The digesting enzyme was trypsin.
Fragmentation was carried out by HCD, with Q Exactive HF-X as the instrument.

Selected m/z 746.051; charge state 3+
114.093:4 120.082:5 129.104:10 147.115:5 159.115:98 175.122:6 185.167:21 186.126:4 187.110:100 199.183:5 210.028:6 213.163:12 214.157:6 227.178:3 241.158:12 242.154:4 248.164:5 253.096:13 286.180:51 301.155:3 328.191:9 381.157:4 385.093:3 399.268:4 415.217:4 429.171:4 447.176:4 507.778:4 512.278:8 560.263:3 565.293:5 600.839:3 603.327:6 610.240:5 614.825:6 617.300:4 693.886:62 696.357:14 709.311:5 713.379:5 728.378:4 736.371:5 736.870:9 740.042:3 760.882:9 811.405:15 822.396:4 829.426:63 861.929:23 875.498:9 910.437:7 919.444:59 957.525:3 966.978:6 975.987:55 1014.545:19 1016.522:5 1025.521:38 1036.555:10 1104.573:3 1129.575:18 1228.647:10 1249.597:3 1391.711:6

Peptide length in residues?
Number of residues: 20.

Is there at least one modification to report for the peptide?
No modification to report.

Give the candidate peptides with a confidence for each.
SVVLDTTEYVDGKPETQQAR (99%)

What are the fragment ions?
{"a2": 159.115, "y1": 175.122, "int(VL-CO)": 185.167, "int(GK)": 186.126, "b2": 187.110, "int(VL)": 213.163, "b3": 286.180, "int(DGK)": 301.155, "int(VLD)": 328.191, "b4": 399.268, "y7 2+": 415.217, "int(DTTE)": 447.176, "y9 2+": 507.778, "y10 2+": 565.293, "y5": 603.327, "y11 2+": 614.825, "y12 2+": 696.357, "p-H2O 3+": 740.042, "y13 2+": 760.882, "y14 2+": 811.405, "y7": 829.426, "y15 2+": 861.929, "y16-H2O 2+": 910.437, "y16 2+": 919.444, "y8": 957.525, "y17-H2O 2+": 966.978, "y17 2+": 975.987, "y9": 1014.545, "y18-H2O 2+": 1016.522, "y18 2+": 1025.521, "y10": 1129.575, "y11": 1228.647, "y12": 1391.711}